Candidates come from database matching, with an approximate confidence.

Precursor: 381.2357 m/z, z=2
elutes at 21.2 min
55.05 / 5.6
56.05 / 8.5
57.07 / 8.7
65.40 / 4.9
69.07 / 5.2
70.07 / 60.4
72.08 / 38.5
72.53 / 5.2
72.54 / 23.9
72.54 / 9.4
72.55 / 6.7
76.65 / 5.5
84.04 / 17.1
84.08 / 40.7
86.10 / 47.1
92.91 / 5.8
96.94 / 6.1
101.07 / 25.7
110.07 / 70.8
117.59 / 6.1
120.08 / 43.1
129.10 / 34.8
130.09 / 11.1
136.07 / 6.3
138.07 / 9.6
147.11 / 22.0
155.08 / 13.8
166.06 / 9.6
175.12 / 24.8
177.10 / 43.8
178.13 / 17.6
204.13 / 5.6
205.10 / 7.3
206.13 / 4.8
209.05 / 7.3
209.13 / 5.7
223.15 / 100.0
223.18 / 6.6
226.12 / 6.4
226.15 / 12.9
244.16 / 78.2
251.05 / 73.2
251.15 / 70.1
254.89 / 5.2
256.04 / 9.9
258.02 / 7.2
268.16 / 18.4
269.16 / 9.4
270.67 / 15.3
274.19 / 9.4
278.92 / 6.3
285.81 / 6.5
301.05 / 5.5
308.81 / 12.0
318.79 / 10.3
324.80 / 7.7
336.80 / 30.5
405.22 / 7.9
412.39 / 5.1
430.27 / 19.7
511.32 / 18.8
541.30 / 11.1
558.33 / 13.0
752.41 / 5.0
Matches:
* HIPGLPK (confidence 0.95)
Source protein: IrrE N-terminal-like domain-containing protein (NITMOv2_2936, A0A0K2GEG0) | Neutral mass: 760.457 Da | Stretches of unproven order: H1-I2, P3-G4
Matched peaks:
y1 +K 147.11
y2 +P 244.16
y5 +PGL 511.32
b2 +HI 251.15
b4 +PG 405.22
y1-H2O 129.10
y1-NH3 130.09
y2-H2O 226.15
a2 223.15
internal IPG 268.16
immonium P 70.07
immonium K-NH3 84.08
immonium L/I 86.10
immonium H 110.07

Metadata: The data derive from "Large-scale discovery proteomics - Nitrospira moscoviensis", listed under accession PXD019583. The sample originates from Nitrospira moscoviensis. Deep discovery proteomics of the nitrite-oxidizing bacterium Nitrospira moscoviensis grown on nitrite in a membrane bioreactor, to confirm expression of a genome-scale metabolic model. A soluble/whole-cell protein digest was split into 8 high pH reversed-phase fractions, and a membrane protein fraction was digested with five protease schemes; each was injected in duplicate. Sample details: run type: fraction series; strain: M-1; genome: NZ_CP011801.1; material: cells; medium: NOB mineral salts medium with nitrite; setting: membrane bioreactor, steady state; extract: soluble protein fraction, high pH reversed-phase fractionated; fraction: high pH fraction 4. enzyme=trypsin. Data acquired on Q Exactive.